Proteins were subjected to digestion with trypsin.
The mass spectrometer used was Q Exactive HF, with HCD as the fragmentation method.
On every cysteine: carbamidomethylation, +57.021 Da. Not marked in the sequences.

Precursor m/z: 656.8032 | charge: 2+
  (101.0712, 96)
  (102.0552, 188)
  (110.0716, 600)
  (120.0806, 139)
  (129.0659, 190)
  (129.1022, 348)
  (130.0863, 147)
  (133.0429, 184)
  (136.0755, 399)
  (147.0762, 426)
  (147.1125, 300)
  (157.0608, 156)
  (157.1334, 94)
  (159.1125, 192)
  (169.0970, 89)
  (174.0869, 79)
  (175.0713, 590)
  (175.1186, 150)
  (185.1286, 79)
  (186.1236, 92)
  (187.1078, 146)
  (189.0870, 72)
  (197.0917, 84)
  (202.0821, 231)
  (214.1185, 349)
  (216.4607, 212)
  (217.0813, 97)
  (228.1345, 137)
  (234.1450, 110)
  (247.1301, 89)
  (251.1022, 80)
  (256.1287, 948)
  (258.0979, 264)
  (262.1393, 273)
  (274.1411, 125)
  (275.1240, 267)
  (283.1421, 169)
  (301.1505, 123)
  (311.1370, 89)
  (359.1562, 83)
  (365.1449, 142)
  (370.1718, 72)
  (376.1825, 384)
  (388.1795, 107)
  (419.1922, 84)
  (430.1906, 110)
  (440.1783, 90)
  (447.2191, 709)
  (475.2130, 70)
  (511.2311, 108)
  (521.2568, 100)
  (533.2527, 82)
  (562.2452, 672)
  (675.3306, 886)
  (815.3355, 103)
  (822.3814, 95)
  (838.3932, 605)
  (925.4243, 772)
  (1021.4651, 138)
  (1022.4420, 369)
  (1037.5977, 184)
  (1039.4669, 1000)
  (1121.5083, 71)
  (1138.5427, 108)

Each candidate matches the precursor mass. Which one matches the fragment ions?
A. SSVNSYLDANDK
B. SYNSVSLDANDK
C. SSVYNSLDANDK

Choose A, SSVNSYLDANDK. Counting the matched b and y ions gives 14 for A, 8 for B and 10 for C.

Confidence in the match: very high
Interpreted peaks: y1 (147.1125), y2 (262.1393), y3 (376.1825), y4 (447.2191), y5 (562.2452), y6 (675.3306), y7 (838.3932), y8 (925.4243), y9 (1039.4669), y10 (1138.5427), b2 (175.0713), b3 (274.1411), b4 (388.1795), b5 (475.2130), y1-H2O (129.1022), y1-NH3 (130.0863), y3-NH3 (359.1562), y4-NH3 (430.1906), y9-H2O (1021.4651), y9-NH3 (1022.4420), y9-H2O²⁺ (511.2311), y10-NH3 (1121.5083), b2-H2O (157.0608), b3-H2O (256.1287), b4-H2O (370.1718), a2 (147.0762), SV-CO internal (159.1125), SV-H2O internal (169.0970), NS-CO internal (174.0869), VN-CO internal (186.1236), SV internal (187.1078), NS internal (202.0821), VN internal (214.1185), SY internal (251.1022), SVN-H2O internal (283.1421), SVN internal (301.1505), NSY internal (365.1449), imm. Y (136.0755)